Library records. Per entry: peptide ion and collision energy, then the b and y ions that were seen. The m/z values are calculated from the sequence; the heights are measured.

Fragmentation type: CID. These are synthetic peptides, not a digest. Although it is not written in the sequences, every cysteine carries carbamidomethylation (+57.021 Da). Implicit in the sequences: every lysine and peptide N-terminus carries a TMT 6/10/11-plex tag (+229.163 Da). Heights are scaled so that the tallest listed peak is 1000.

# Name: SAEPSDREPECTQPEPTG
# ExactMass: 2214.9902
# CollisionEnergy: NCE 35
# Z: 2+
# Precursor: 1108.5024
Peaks
- {317.2022, 10} (b1)
- {388.2393, 50} (b2)
- {403.1823, 10} (y4)
- {500.2351, 80} (y5)
- {517.2819, 260} (b3)
- {614.3347, 20} (b4)
- {628.2937, 10} (y6)
- {664.3200, 70} (b10²⁺)
- {701.3668, 20} (b5)
- {729.3414, 20} (y7)
- {744.3353, 60} (b11²⁺)
- {794.8592, 30} (b12²⁺)
- {816.3937, 610} (b6)
- {850.3651, 60} (y15²⁺)
- {858.8885, 330} (b13²⁺)
- {889.3720, 20} (y8)
- {907.4149, 20} (b14²⁺)
- {914.8864, 110} (y16²⁺)
- {950.4049, 30} (y17²⁺)
- {972.4948, 1000} (b7)
- {1018.4146, 20} (y9)
- {1020.4625, 20} (b16²⁺)
- {1070.9863, 60} (b17²⁺)
- {1101.5374, 50} (b8)
- {1115.4674, 30} (y10)
- {1244.5100, 20} (y11)
- {1327.6327, 100} (b10)
- {1400.6111, 590} (y12)
- {1487.6633, 20} (b11)
- {1515.6381, 40} (y13)
- {1588.7111, 20} (b12)
- {1602.6700, 30} (y14)
- {1699.7228, 440} (y15)
- {1716.7697, 280} (b13)
- {1813.8224, 10} (b14)
- {1828.7654, 30} (y16)
- {1899.8025, 20} (y17)
- {1942.8650, 50} (b15)
//

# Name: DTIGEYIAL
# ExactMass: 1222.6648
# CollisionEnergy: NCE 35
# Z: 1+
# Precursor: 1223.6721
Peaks
- {345.1971, 10} (b1)
- {446.2448, 50} (b2)
- {559.3289, 100} (b3)
- {616.3503, 80} (b4)
- {745.3929, 420} (b5)
- {879.4822, 10} (y8)
- {908.4563, 760} (b6)
- {1021.5403, 1000} (b7)
- {1092.5775, 760} (b8)
//

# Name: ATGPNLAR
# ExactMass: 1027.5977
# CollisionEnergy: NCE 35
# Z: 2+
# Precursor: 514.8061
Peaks
- {175.1190, 460} (y1)
- {246.1561, 40} (y2)
- {301.2073, 320} (b1)
- {359.2401, 50} (y3)
- {402.2550, 200} (b2)
- {459.2765, 310} (b3)
- {473.2831, 70} (y4)
- {556.3292, 40} (b4)
- {570.3358, 160} (y5)
- {627.3573, 320} (y6)
- {670.3721, 890} (b5)
- {728.4050, 690} (y7)
- {783.4562, 580} (b6)
- {854.4933, 1000} (b7)
//

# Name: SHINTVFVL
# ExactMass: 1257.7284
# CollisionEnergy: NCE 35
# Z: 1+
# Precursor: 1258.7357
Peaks
- {454.2611, 40} (b2)
- {567.3452, 80} (b3)
- {681.3881, 90} (b4)
- {782.4358, 130} (b5)
- {881.5042, 410} (b6)
- {942.5407, 30} (y8)
- {1028.5726, 510} (b7)
- {1127.6411, 1000} (b8)
//